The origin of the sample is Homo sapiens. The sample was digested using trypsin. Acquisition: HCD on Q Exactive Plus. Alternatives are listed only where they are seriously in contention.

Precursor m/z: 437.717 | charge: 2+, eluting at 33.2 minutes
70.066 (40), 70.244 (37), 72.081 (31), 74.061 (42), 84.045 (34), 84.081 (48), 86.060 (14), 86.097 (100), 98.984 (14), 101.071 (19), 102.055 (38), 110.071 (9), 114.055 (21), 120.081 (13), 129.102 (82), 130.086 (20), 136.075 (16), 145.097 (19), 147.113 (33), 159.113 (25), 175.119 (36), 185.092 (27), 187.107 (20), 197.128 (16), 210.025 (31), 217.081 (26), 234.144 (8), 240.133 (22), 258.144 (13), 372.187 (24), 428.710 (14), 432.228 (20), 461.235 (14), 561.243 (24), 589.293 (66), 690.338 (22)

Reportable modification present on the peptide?
Reportable modification: yes; acetylation on the N-terminus.

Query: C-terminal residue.
The residue is lysine (K).

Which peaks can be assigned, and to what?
[(147.113, "y1 +K"), (461.235, "y4 +NAE"), (589.293, "y6 +GA"), (690.338, "y7 +T"), (114.055, "b1 +[Acetyl]-A"), (185.092, "b2 +A"), (129.102, "y1-H2O"), (130.086, "y1-NH3"), (372.187, "y8-H2O^2"), (86.060, "a1"), (258.144, "a3"), (428.710, "precursor-H2O^2"), (74.061, "immonium T"), (84.045, "immonium E-H2O"), (84.081, "immonium K-NH3"), (102.055, "immonium E")]

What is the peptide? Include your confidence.
[Acetyl]-AATGANAEK
P(correct): 99%
Other possibilities: -

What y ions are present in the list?
y1, y4, y6 and y7.